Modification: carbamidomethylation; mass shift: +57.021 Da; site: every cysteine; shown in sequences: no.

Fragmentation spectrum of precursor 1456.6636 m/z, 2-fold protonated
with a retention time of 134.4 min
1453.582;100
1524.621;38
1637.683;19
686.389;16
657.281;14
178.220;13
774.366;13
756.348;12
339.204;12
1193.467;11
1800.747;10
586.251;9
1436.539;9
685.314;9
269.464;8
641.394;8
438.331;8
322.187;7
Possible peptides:
  VSATASDAAPLQYLAPYSGCSMGEYFR [probable, 90%]
Mods: only the fixed ones
Formula: C128H190N32O42S2
Termini: one end was not made by the enzyme
Residues whose order the peaks leave open: V1-A9, P10-Q12, P16-Y17, S18-Y25, F26-R27
Fragment matches:
- y(2), 322.187
- y(10), 1193.467
- y(12), 1453.582
- y(13), 1524.621
- y(14), 1637.683
- y(15), 1800.747
- b(9), 774.366
- y(12)-NH3, 1436.539
- b(8)-H2O, 685.314
- b(9)-H2O, 756.348
- int(PLQ), 339.204
- int(PLQYLA), 686.389

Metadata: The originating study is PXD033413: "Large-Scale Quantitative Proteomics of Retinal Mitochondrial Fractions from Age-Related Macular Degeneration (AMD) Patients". The sample originates from Homo sapiens. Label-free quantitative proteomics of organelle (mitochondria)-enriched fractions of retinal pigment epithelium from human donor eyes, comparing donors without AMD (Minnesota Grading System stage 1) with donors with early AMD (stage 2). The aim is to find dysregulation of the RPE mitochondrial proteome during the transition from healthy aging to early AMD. Experimental condition: material: retinal pigment epithelium, organelle-enriched fraction; clinical group: early AMD (Minnesota Grading System stage 2). The peptides result from digestion with trypsin. Data were collected on Orbitrap Fusion Lumos.